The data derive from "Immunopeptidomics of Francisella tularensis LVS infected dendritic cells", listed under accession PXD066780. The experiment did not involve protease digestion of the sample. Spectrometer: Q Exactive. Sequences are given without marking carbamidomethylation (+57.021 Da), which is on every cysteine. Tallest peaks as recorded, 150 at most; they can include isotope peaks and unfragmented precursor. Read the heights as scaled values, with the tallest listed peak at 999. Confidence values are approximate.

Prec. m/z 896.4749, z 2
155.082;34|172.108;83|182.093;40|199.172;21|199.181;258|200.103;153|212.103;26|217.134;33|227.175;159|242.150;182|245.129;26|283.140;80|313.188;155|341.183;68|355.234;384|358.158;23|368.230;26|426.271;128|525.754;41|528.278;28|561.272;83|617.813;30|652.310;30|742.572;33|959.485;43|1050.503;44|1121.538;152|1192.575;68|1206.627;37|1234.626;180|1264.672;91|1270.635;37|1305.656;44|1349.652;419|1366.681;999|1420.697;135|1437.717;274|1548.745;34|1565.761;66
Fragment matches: int QA-CO (172.108), a2 (199.181), int QA (200.103), int PN (212.103), int PF-CO (217.134), b2 (227.175), int LQ (242.150), int PF (245.129), int PNA (283.140), int LQA (313.188), b3 (355.234), b4 (426.271), y5 (528.278), y9 (959.485), b11 (1264.672), y12-NH3 (1349.652), y12 (1366.681), y13-NH3 (1420.697), y13 (1437.717), y14-NH3 (1548.745), y14 (1565.761)
Call: ILQAPFYTRSSPNALN, 90%
Mods: none
Precursor mass error: +2.1 ppm
Share of listed intensity explained: 79%
Protein: Endothelin-converting enzyme 1 (Ece1, Q4PZA2)
Species: Mus musculus
Order not shown by the fragments: P5-Y7, T8-S11, P12-N16